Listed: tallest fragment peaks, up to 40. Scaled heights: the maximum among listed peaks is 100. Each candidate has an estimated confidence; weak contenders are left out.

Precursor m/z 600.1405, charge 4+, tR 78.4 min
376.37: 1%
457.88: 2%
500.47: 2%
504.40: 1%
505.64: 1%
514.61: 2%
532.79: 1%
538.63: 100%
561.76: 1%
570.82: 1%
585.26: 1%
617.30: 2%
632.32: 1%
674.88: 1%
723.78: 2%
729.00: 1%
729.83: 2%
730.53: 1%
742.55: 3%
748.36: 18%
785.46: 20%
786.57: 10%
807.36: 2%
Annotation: y5 785.46, y9²⁺ 742.55, b5²⁺ 514.61, b8²⁺ +LK[TMT6plex]D 807.36, b8³⁺ 538.63, y5 isotope 786.57
Top candidate: [TMT6plex]-K[TMT6plex]QQALLK[TMT6plex]DPALQK[TMT6plex]
Assignment confidence: very strong, 99%
Mods: a TMT 6/10/11-plex tag on the N-terminus, a TMT 6/10/11-plex tag on K1, a TMT 6/10/11-plex tag on K7 and a TMT 6/10/11-plex tag on K13 | Error: +1.6 ppm | Bond coverage: 3 of 12 | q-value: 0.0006 | Protein match: RNA cytidine acetyltransferase (PAPYR_795, A0ABQ8UV75) | Observed mass: 2396.533 Da | Residues the ladder does not order: K1-A4, L6-D8, P9-K13

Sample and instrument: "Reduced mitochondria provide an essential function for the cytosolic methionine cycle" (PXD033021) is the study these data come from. Biological source: Paratrimastix pyriformis. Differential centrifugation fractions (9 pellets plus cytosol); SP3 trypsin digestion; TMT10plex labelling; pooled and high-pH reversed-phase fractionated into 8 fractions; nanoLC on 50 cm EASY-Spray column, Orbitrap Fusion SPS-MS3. Sample details: material: cells; tmt channels: differential centrifugation subcellular fractions (LOPIT). Protein cleavage by trypsin. MS2 spectra: CID, acquired on Orbitrap Fusion. Expect fragment mass errors of up to 0.5 m/z.